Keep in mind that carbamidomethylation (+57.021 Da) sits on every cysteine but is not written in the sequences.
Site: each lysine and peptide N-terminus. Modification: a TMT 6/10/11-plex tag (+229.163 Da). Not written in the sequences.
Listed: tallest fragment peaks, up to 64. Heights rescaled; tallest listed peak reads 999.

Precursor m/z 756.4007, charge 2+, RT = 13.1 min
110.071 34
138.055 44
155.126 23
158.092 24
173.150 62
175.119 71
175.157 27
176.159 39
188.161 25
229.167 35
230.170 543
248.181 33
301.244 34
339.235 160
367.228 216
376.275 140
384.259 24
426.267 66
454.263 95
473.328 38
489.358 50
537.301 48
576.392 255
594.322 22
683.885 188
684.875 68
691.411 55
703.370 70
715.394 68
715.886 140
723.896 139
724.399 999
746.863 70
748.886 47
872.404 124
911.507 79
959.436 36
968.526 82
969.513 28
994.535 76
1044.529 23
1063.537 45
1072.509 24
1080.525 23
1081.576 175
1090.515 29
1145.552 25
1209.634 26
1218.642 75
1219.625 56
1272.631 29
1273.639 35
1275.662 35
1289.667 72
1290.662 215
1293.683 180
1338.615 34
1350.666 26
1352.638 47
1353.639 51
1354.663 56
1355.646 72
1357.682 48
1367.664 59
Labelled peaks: y1 +K at 376.28; y2 +L at 489.36; y3 +S at 576.39; y4 +D at 691.41; y6 +GY at 911.51; y8 +SM(ox) at 1145.55; b1 +H at 367.23; b2 +S at 454.26; y7-CH4SO at 994.54; y8-CH4SO at 1081.58; b3-CH4SO at 537.30; b4-CH4SO at 594.32; b6-CH4SO at 872.40; b7-CH4SO at 959.44; a1 at 339.24; a2 at 426.27; precursor-CH4SO++ at 724.40; immonium H at 110.07; intact tag at 230.17
Best candidate: HSM(ox)GYDSLK
Match probability: 99%
Other contenders: none close
Calculated monoisotopic mass: 1510.7856 Da
Mass error: +0.9 ppm
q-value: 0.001
Measured neutral mass: 1510.787 Da
Residues whose order the peaks leave open: G4-Y5

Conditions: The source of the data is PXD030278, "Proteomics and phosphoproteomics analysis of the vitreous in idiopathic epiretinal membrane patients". The sample was prepared from Homo sapiens. Recorded for this sample: material: vitreous humor. The peptides come from proteins digested with trypsin. The measurements used Orbitrap Exploris 480 as the mass spectrometer and HCD for fragmentation.